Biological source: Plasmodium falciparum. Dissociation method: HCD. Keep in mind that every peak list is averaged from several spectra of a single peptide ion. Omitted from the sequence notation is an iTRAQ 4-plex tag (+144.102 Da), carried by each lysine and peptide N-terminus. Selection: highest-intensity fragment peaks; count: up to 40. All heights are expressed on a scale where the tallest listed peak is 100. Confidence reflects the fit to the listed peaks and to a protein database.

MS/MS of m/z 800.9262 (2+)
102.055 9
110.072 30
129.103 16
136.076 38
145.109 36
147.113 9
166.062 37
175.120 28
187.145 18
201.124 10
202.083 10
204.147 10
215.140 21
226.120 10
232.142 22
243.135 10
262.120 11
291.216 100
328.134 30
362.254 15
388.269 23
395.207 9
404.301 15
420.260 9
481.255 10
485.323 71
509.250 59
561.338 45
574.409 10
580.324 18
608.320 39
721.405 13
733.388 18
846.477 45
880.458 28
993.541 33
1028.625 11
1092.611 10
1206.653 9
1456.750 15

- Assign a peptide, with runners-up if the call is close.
  SYNVLFGDSVSLR
Estimated probability: 99%

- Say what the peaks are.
  175.120 -> y1 +R, 561.338 -> y5, 733.388 -> y7 +GD, 880.458 -> y8 +F, 993.541 -> y9 +L, 1092.611 -> y10 +V, 1206.653 -> y11 +N, 232.142 -> b1 +S, 395.207 -> b2 +Y, 509.250 -> b3 +N, 608.320 -> b4 +V, 721.405 -> b5 +L, 204.147 -> a1, 481.255 -> a3, 580.324 -> a4, 136.076 -> Imm-Y, 145.109 -> whole tag

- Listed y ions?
  y1, y5, y7, y8, y9, y10 and y11.

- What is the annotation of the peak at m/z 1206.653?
  Peak at m/z 1206.653, assigned y11: the last 11 residues (NVLFGDSVSLR), charge 1+.

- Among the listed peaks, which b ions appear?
  b1, b2, b3, b4 and b5.